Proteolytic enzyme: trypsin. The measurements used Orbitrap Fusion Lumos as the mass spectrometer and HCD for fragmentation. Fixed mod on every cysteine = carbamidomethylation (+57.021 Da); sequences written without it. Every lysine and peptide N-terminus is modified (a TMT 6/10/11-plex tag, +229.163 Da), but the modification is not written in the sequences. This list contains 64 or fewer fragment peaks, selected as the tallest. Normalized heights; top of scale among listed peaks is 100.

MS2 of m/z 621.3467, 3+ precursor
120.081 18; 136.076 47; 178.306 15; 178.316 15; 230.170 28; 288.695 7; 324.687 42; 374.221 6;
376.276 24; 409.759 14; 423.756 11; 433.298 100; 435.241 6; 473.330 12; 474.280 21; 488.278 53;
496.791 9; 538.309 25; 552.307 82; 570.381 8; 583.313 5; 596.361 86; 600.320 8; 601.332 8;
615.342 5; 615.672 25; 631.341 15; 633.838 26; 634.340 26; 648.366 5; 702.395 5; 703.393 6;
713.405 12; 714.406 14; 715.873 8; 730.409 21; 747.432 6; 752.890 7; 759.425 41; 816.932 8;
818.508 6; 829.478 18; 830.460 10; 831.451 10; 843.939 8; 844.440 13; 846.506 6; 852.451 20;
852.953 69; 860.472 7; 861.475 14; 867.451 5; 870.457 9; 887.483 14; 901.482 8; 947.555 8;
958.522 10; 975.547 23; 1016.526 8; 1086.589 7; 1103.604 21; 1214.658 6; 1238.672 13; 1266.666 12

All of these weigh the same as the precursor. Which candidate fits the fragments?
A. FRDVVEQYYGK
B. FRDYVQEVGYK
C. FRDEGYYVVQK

The peptide is FRDVVEQYYGK (A).

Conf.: firm, 99%
Labelled peaks: {"y1": 376.276, "y2": 433.298, "y3": 596.361, "y4": 759.425, "y5": 887.483, "y6": 1016.526, "y8": 1214.658, "b3": 648.366, "b3 2+": 324.687, "b4": 747.432, "b4 2+": 374.221, "b5": 846.506, "b5 2+": 423.756, "b6": 975.547, "b6 2+": 488.278, "b7": 1103.604, "b7 2+": 552.307, "b8": 1266.666, "b8 2+": 633.838, "y5-NH3": 870.457, "b3-NH3": 631.341, "b4-NH3": 730.409, "b5-NH3": 829.478, "b6-NH3": 958.522, "b7-NH3": 1086.589, "a5": 818.508, "a6": 947.555, "a8": 1238.672, "parent-H2O 3+": 615.342, "parent-NH3 3+": 615.672, "imm F": 120.081, "imm Y": 136.076, "cleaved tag": 230.170, "b8 2+ 13C": 634.340}
Apparently also in the isolation window: DPGTIFVAGATGQAGIR, charge 3, m/z 620.68; its peaks: b4 600.320, y7 702.395, b5 713.405, b6 860.472, y10 901.482